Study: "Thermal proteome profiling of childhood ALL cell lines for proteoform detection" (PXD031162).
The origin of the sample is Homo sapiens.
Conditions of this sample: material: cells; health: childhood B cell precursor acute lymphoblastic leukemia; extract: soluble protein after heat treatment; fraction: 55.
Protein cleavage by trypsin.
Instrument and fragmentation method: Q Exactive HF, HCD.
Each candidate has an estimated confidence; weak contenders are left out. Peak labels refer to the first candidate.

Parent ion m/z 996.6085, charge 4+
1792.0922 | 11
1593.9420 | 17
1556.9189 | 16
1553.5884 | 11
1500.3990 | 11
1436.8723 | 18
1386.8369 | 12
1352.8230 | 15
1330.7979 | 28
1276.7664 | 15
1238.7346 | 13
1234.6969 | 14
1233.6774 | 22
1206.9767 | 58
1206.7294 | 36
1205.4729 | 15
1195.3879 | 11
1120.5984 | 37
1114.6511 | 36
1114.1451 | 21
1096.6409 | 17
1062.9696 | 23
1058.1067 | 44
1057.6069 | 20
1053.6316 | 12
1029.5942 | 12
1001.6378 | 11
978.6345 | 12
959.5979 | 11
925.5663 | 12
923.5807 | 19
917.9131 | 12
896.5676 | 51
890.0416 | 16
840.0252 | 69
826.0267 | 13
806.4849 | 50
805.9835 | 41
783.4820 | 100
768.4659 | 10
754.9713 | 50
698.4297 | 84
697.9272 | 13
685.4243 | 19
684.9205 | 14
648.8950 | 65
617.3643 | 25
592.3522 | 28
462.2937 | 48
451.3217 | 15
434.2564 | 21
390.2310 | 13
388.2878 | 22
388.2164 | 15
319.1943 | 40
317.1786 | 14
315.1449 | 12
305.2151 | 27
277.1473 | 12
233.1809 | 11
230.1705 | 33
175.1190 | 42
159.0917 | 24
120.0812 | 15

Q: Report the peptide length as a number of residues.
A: Residue count: 27.

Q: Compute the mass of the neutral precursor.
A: Result 3982.405 Da; calc: (m/z − 1.00728) × 4.

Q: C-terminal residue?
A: Arginine (R).

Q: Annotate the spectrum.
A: {"y1": 175.1190, "y5": 617.3643, "y10": 1120.5984, "y11": 1233.6774, "y13(2+)": 890.0416, "y16(2+)": 1096.6409, "b1": 434.2564, "b3": 923.5807, "b3(2+)": 462.2937, "b5(2+)": 592.3522, "b6(2+)": 648.8950, "b7(2+)": 698.4297, "b8(2+)": 754.9713, "b9(2+)": 783.4820, "b10(2+)": 840.0252, "b11(2+)": 896.5676, "b13(2+)": 1053.6316, "int(WQ)": 315.1449, "imm(F)": 120.0812, "imm(W)": 159.0917, "tag ion": 305.2151}

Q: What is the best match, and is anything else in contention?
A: [TMTpro]-EGK[TMTpro]PYLVLGLLWQVIK[TMTpro]IGLFADIELSR
Probability correct: 0.99
Other possibilities: -

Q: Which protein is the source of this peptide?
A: Plastin-2 (LCP1, P13796), residues 218 to 244.